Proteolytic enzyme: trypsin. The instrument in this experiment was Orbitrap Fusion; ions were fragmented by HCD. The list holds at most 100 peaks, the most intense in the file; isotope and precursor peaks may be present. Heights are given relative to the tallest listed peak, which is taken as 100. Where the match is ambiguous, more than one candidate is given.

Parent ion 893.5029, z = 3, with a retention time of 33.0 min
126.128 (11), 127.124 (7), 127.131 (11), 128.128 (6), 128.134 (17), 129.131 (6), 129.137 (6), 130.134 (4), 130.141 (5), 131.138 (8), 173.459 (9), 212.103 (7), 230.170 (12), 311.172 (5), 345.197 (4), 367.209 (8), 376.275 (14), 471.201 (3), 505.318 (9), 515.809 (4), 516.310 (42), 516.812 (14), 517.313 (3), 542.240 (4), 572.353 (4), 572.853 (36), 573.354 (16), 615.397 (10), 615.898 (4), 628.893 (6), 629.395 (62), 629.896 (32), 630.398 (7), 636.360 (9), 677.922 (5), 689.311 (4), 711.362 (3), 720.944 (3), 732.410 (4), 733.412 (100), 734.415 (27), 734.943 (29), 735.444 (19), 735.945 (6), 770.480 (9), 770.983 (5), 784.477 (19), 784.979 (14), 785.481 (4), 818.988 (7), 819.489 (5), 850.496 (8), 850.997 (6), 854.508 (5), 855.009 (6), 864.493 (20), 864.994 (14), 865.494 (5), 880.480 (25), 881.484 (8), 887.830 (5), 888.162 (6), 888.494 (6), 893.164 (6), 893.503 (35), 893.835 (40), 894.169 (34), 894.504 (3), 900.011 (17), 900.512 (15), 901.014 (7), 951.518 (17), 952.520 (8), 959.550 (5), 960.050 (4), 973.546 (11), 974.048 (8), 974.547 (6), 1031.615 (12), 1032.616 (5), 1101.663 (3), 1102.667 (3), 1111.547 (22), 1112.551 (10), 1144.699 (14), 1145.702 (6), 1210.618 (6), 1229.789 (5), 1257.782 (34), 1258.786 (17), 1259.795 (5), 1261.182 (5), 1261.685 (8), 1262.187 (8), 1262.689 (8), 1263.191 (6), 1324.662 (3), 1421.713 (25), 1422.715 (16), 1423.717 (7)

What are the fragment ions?
y4 = 733.41 | b7^2+ = 629.40 | b5^2+ = 516.31 | p^3+ iso1 = 893.84 | b6^2+ = 572.85 | p^3+ = 893.50 | b7 = 1257.78 | p^3+ iso2 = 894.17 | b7^2+ iso1 = 629.90 | b9^2+ = 734.94 | y4 iso1 = 734.42 | y10 = 1421.71 | y5 = 880.48 | y7 = 1111.55 | b11^2+ = 864.49 | b9^2+ iso1 = 735.44 | b10^2+ = 784.48 | b12^2+ = 900.01 | b7 iso1 = 1258.79 | reporter = 128.13 | y6 = 951.52 | b6^2+ iso1 = 573.35 | y10 iso1 = 1422.72 | b12^2+ iso1 = 900.51 | y1 = 376.28 | b6 = 1144.70 | b11^2+ iso1 = 864.99 | b5^2+ iso1 = 516.81 | b10^2+ iso1 = 784.98 | intact tag = 230.17 | b5 = 1031.62 | reporter = 127.13 | b13^2+ = 973.55 | reporter = 126.13 | y7 iso1 = 1112.55 | y2 = 505.32 | y3 = 636.36 | b13^2+ iso1 = 974.05 | y5 iso1 = 881.48 | y4^2+ = 367.21 | reporter = 131.14 | y6 iso1 = 952.52 | int PN = 212.10 | b7^2+ iso2 = 630.40 | reporter = 127.12 | b12^2+ iso2 = 901.01 | y10 iso2 = 1423.72 | b6 iso1 = 1145.70 | b13^2+ iso2 = 974.55 | y8 = 1210.62 | b9^2+ iso2 = 735.95 | reporter = 129.13 | p-NH3^3+ iso1 = 888.16 | reporter = 129.14 | p-NH3^3+ iso2 = 888.49 | reporter = 128.13 | b11^2+ iso2 = 865.49 | int PNV = 311.17 | a7 = 1229.79 | p-NH3^3+ = 887.83 | b8^2+ = 677.92 | b7 iso2 = 1259.80 | b5 iso1 = 1032.62 | reporter = 130.14 | b10^2+ iso2 = 785.48 | reporter = 130.13 | int PNVC(+57.02)A = 542.24 | b1 = 345.20 | int PNVC(+57.02)AF = 689.31 | y10^2+ = 711.36 | p^3+ iso3 = 894.50 | int PNVC(+57.02) = 471.20 | b5^2+ iso2 = 517.31 | y9 = 1324.66

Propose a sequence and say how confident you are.
- (+229.16)-DTIK(+229.16)DLLPNVC(+57.02)AFPMEK(+229.16) [0.99]

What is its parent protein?
Kunitz-type protease inhibitor 3 (SPINT3, P49223), residues 26 to 42.

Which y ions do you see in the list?
y1, y2, y3, y4, y5, y6, y7, y8, y9 and y10.

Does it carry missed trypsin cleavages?
missed=1; after K4.